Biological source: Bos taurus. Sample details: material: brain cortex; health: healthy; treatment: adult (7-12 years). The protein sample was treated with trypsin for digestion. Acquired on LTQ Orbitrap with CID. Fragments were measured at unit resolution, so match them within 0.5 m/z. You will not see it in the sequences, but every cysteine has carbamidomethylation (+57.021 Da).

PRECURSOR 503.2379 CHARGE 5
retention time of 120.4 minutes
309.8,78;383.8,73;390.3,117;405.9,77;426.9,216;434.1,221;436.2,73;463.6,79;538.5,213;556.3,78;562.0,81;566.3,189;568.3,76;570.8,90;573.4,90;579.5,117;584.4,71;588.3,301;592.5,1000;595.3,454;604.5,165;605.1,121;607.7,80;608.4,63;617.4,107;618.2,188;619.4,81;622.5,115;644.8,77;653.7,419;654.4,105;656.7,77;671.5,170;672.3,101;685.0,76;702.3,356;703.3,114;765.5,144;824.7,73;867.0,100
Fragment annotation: 390.3 y(3) +SKR; 618.2 y(5) +LN(+0.98); 309.8 y(5)^2; 765.5 y(6) +F; 604.5 y(10)^2; 622.5 y(15)^3; 671.5 y(16)^3 +F; 573.4 b(9)^2; 653.7 b(10)^2 +C; 595.3 y(10)-18^2; 619.4 y(5)+i
First choice: FSEHFSIHCCPPFTFLN(+0.98)SKR [0.80]
Observed mass: 2511.153 Da